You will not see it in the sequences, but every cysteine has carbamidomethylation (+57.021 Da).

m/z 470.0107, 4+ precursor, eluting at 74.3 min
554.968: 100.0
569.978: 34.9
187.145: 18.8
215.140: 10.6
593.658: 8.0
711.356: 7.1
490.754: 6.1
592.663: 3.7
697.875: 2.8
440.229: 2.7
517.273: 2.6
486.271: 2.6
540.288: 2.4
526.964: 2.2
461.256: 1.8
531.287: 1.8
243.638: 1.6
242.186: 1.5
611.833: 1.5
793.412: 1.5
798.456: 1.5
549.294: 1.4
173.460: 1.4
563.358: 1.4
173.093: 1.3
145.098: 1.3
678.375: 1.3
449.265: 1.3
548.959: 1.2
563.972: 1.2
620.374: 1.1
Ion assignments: 440.229 is y8++, 490.754 is y9++ +T, 540.288 is y10++ +V, 711.356 is y13++ +PNM, 554.968 is y15+++ +LK, 592.663 is y16+++ +L, 215.140 is b2 +TL, 798.456 is b7, 449.265 is b8++ +V, 242.186 is y2-H2O, 531.287 is y10-H2O++, 187.145 is a2
Proposed peptide: TLLKPNMVTPGHACPIK, 90%
Mods: only the fixed ones
Molecular formula: C83H141N23O22S2
Calculated monoisotopic mass: 1876.0063 Da
Mass error: +3.9 ppm
Intensity explained: 69%
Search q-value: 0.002
Protein: Fructose-bisphosphate aldolase C (Aldoc, P05063)
Protein positions: 227-243
Organism: Mus musculus
Precursor neutral mass: 1876.014 Da
Cleavage: one end was not made by the enzyme
Order taken from the database: L3-K4, P5-M7, P10-K17

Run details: Derived from Mus musculus. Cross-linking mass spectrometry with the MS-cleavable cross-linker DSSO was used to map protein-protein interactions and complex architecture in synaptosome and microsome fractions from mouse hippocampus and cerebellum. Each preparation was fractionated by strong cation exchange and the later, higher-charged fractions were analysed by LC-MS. The sample: run type: fraction series; strain: C57BL/6; material: cerebellum; extract: synaptosome fraction; treatment: DSSO cross-linking; fraction: SCX fraction 19. enzyme=trypsin. The fragmentation method was CID, and the measurements were made on LTQ Orbitrap Elite.